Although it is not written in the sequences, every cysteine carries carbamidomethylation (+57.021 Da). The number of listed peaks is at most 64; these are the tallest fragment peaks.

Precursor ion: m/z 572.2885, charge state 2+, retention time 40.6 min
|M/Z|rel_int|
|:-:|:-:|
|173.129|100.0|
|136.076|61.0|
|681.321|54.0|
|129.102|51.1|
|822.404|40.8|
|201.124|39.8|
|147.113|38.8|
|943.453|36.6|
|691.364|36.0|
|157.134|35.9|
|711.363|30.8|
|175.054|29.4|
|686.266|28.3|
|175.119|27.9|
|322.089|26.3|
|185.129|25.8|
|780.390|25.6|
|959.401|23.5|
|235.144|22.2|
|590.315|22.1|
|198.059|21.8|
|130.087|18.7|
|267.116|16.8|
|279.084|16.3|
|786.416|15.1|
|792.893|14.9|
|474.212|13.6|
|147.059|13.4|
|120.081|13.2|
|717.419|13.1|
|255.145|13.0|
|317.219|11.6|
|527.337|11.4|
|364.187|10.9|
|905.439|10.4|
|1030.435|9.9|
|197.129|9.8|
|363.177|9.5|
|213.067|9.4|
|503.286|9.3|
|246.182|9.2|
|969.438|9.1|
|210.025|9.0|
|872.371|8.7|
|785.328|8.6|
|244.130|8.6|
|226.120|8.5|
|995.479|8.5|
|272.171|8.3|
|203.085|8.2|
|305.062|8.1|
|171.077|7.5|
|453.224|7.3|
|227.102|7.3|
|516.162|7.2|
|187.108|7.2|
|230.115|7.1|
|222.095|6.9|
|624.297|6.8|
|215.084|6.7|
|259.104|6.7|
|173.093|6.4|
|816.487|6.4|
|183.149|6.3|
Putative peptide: TVYVGGSGFEK (99%)
PTMs: none
Molecular formula: C52H78N12O17
Calculated monoisotopic mass: 1142.5608 Da
Precursor error: +1.4 ppm
Intensity explained: 39%
Bond coverage: 5 of 10
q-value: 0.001
Peak annotations:
m/z 173.129: a2
m/z 136.076: imm(Y)
m/z 681.321: y7
m/z 129.102: y1-H2O
m/z 201.124: b2
m/z 147.113: y1
m/z 943.453: y9
m/z 780.390: y8
m/z 130.087: y1-NH3
m/z 120.081: imm(F)
m/z 364.187: b3
m/z 624.297: y6
m/z 259.104: internal-GGSG

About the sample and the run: Sample organism: Sporothrix sp. The peptides come from proteins digested with trypsin. Acquired on Orbitrap Exploris 480 with HCD.